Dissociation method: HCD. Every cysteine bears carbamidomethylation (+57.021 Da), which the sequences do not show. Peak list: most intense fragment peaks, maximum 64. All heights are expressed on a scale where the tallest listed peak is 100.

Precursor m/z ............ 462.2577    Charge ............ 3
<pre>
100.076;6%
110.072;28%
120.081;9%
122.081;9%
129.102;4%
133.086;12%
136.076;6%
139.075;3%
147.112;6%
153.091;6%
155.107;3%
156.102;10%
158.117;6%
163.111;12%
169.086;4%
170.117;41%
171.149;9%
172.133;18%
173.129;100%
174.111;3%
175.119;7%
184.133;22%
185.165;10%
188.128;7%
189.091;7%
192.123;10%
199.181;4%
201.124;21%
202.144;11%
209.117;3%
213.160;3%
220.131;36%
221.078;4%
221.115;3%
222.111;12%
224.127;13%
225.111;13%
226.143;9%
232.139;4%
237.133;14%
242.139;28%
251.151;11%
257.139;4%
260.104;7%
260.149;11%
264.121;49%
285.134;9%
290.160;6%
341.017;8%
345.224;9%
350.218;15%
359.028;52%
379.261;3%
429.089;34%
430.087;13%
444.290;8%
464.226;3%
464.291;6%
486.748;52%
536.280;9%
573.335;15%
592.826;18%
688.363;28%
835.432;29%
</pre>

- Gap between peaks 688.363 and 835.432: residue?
  Observed difference: 147.069. Matching residue: phenylalanine (F). Residue mass: 147.068.

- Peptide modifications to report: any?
  Yes - deamidation on N7.

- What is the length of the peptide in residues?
  Peptide length = 12 residues.

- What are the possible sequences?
  SLIVHFN[+0.9840]EVIGR (almost certain, 99%)

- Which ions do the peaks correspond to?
  175.119	y1
232.139	y2
345.224	y3
444.290	y4
573.335	y5
688.363	y6
835.432	y7
486.748	y8++
536.280	y9++
592.826	y10++
201.124	b2
173.129	a2
350.218	internal IVH
110.072	immonium H
120.081	immonium F

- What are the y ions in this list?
  y1, y2, y3, y4, y5, y6, y7, y8, y9 and y10.

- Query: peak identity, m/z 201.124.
  The ion b2 accounts for m/z 201.124: the first 2 residues (SL), charge 1+.

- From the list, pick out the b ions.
  b2.

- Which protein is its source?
  Hepatocyte growth factor receptor (MET, P08581), residues 1075 to 1086.